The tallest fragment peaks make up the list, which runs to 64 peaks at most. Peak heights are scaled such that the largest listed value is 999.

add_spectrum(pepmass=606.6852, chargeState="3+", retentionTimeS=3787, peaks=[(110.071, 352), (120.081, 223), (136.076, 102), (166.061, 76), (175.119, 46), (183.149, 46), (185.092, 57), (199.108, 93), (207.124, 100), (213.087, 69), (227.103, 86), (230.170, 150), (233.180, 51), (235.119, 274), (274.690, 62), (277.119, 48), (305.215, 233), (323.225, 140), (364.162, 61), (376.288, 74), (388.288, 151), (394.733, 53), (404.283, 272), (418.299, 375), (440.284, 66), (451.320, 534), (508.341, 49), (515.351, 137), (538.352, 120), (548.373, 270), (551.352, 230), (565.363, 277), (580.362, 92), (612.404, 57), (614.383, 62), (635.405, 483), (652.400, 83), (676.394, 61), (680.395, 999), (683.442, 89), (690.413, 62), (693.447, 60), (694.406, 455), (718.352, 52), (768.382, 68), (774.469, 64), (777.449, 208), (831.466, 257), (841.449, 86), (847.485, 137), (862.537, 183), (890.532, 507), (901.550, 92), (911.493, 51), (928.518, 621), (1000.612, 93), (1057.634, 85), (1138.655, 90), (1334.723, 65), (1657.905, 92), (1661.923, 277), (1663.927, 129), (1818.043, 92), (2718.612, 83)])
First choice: [TMTpro]-VFEPLPHENK[TMTpro]
Confidence: 99%
Molecular formula: C72[13C]14H134N16[15N]4O22 | Mass error: +0.3 ppm | Share of listed intensity explained: 60% | Cleavages seen: 9 of 9 | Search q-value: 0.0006 | From protein: Cystatin-B (Cstb, P01041) | Protein positions: 69-78
Assigned peaks: immonium H (110.071), immonium F (120.081), internal-EP-CO (199.108), internal-PH-CO (207.124), internal-EP (227.103), internal-PH (235.119), internal-FE (277.119), whole tag (305.215), internal-PHE (364.162), a1 (376.288), b1 (404.283), y1 (451.320), b2 (551.352), y2 (565.363), a3 (652.400), y3-H2O (676.394), b3 (680.395), y3 (694.406), b4 (777.449), y4 (831.466), a5 (862.537), b5 (890.532), y5-NH3 (911.493), y5 (928.518), y7 (1138.655), precursor (1818.043)

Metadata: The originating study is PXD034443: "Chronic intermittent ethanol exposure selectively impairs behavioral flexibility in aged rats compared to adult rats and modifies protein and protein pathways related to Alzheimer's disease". Derived from Rattus norvegicus. Experimental condition: material: hippocampus; time: young adult (8 weeks old at start); tmt mix: ethanol gavage and water gavage rats; fraction: 5. Protease used: trypsin. Analysis was carried out on Q Exactive HF.